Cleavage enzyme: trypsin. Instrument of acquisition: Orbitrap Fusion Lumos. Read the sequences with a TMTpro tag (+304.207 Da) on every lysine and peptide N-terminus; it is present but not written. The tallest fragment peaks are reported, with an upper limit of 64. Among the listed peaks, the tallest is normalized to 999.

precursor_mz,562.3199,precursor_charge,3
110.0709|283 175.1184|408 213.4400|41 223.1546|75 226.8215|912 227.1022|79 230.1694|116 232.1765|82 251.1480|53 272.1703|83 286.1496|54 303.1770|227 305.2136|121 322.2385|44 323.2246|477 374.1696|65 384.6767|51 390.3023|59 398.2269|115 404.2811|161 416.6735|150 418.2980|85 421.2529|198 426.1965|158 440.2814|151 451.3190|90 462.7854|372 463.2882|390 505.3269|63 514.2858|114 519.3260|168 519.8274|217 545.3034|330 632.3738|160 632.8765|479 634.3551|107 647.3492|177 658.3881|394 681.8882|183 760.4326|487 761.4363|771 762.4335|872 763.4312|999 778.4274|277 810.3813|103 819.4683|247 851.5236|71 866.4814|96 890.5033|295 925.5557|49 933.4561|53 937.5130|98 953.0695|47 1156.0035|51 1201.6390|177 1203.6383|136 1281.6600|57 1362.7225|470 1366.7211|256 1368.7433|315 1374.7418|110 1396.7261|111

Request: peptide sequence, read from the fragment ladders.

The precursor's neutral mass is 1683.938 Da, given m/z 562.3199 and charge 3+.

y ladder, starting at 19.018 for water plus a proton, read from the C-terminus:
y1 175.1184: +156.1006 = R
y2 303.1770: +128.0586 = Q
y4 545.3034: +242.1264 = perhaps E + L/I (order unknown)
y5 658.3881: +113.0847 = L/I
y7 866.4814: +208.0933 = perhaps A + H (order unknown)
y8 937.5130: +71.0316 = A
y(n) 1281.6600: +344.1470 = a gap of unknown composition
From the end of the y ladder to the whole peptide (MH+): 403.29 = V with the terminal +304.21

From the N-terminus, the b series, with one proton (1.007) as its origin:
b1 404.2811: +403.2738 = V with the terminal +304.21
b2 505.3269: +101.0458 = T
b(n) 819.4683: +314.1414 = perhaps Q + W (order unknown)
b(n) 890.5033: +71.0350 = A

Across the two ladders, b 505.3269 to the complement of y 937.5130: 243.11 = perhaps G + W (order unknown)
Across the two ladders, b 890.5033 to the complement of y 658.3881: 137.06 = H

Putting the steps together: VT[243.11 Da]AAHL[242.1264 Da]QR. This is not a full sequence. Leu and Ile weigh the same, so both are written L.

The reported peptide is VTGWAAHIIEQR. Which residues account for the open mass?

243.11 = GW (calculated 243.101)
242.1264 = IE (calculated 242.127)
The whole peptide comes to 1683.938 Da, against 1683.938 measured.

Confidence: 99%
What each peak is:
110.0709  immonium H
175.1184  y1
286.1496  y2-NH3
303.1770  y2
305.2136  cleaved tag
398.2269  y6 2+
404.2811  b1
505.3269  b2
514.2858  b7 2+
545.3034  y4
658.3881  y5
778.4274  y6-NH3
819.4683  b5
866.4814  y7
890.5033  b6
937.5130  y8
1281.6600  y11